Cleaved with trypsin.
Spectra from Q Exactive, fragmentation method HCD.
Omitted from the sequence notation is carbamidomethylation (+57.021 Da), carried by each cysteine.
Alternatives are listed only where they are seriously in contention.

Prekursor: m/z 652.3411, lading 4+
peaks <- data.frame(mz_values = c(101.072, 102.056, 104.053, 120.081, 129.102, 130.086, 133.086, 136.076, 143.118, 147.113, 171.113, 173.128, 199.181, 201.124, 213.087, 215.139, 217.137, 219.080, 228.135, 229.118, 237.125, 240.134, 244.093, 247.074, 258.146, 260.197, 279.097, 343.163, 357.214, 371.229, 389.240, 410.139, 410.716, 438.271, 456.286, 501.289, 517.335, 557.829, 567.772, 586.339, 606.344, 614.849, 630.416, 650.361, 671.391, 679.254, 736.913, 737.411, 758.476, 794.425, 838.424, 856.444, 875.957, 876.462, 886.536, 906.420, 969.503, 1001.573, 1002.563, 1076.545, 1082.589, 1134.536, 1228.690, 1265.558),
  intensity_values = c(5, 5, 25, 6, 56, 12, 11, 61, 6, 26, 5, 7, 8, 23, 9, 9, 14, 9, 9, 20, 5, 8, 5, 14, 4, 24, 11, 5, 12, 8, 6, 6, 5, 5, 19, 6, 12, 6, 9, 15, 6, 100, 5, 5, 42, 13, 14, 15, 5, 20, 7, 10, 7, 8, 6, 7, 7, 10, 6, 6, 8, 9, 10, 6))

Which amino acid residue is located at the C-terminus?
Lysine, i.e. K.

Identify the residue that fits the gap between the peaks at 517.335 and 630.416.
The gap amounts to 113.081; the matching residue is leucine or isoleucine (L/I) at residue mass 113.084.

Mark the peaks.
| m/z | ion |
|---|---|
| 147.113 | y1 |
| 260.197 | y2 |
| 389.240 | y3 |
| 517.335 | y4 |
| 630.416 | y5 |
| 758.476 | y6 |
| 886.536 | y7 |
| 1001.573 | y8 |
| 501.289 | y8^2 |
| 557.829 | y9^2 |
| 586.339 | y10^2 |
| 1228.690 | y11 |
| 614.849 | y11^2 |
| 671.391 | y12^2 |
| 736.913 | y13^2 |
| 794.425 | y14^2 |
| 875.957 | y15^2 |
| 229.118 | b2 |
| 357.214 | b3 |
| 456.286 | b4 |
| 856.444 | b8 |
| 1134.536 | b10 |
| 567.772 | b10^2 |
| 129.102 | y1-H2O |
| 130.086 | y1-NH3 |
| 371.229 | y3-H2O |
| 438.271 | b4-H2O |
| 838.424 | b8-H2O |
| 201.124 | a2 |
| 143.118 | int. IG-CO |
| 171.113 | int. IG |
| 213.087 | int. PD |
| 219.080 | int. DM-CO |
| 228.135 | int. IGG |
| 240.134 | int. EK-H2O |
| 244.093 | int. DQ |
| 247.074 | int. DM |
| 258.146 | int. EK |
| 279.097 | int. YD |
| 343.163 | int. GGLD |
| 410.139 | int. YDM |
| 679.254 | int. PDSTYD |
| 101.072 | Imm-Q |
| 102.056 | Imm-E |
| 104.053 | Imm-M |
| 136.076 | Imm-Y |
| 737.411 | y13^2 isotope |
| 876.462 | y15^2 isotope |

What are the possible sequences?
VEKVPDSTYDMIGGLDQQIKEIK
Match probability: 0.99
Other possibilities: none found

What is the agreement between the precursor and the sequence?
Computed m/z 652.3400, giving +1.7 ppm error.

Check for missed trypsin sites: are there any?
2 (after K3 and K20).